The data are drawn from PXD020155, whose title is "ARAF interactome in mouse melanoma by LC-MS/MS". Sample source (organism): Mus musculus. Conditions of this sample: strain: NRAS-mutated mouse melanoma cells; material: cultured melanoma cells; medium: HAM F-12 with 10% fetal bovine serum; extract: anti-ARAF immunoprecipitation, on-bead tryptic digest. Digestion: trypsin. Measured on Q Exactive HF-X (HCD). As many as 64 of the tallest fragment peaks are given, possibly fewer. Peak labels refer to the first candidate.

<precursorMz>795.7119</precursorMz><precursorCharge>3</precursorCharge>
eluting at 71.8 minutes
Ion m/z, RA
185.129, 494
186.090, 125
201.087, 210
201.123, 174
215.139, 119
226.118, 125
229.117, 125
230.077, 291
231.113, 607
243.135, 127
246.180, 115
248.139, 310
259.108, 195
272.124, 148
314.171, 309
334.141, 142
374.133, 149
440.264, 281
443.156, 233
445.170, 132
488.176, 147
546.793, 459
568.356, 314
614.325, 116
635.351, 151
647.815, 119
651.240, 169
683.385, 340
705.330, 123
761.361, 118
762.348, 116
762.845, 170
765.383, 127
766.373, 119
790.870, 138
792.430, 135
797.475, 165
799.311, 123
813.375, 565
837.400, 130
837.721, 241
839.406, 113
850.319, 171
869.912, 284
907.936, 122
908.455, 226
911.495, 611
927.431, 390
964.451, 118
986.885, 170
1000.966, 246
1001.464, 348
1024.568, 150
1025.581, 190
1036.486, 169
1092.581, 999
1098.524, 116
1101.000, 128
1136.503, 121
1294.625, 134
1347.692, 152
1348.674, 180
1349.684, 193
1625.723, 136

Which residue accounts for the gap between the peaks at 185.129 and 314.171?
A residue mass of 129.043, that of glutamate (E), matches the observed gap of 129.042.

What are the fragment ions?
* 185.129 = b2
* 272.124 = internal AEA
* 314.171 = b3
* 334.141 = internal AFD
* 546.793 = y10(2+)
* 635.351 = y6
* 647.815 = y12(2+)
* 705.330 = y13(2+)
* 762.845 = y14(2+)
* 813.375 = y15(2+)
* 869.912 = y16(2+)
* 927.431 = y17(2+)
* 1000.966 = y18(2+)
* 1001.464 = y18(2+) isotope
* 1036.486 = y19(2+)
* 1092.581 = y10
* 1101.000 = y20(2+)
* 1136.503 = y21(2+)
* 1294.625 = y12
* 1625.723 = y15

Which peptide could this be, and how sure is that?
LAEAFDITDDSDPFNVRSSASK - very strong, 99%
Another precursor seems to contribute: QFDNYGEEFTMHDTIGCYLDIDKGHVK/4 at m/z 794.61, with y2 246.180, y4 440.264, y5 568.356, y6 683.385, y8 911.495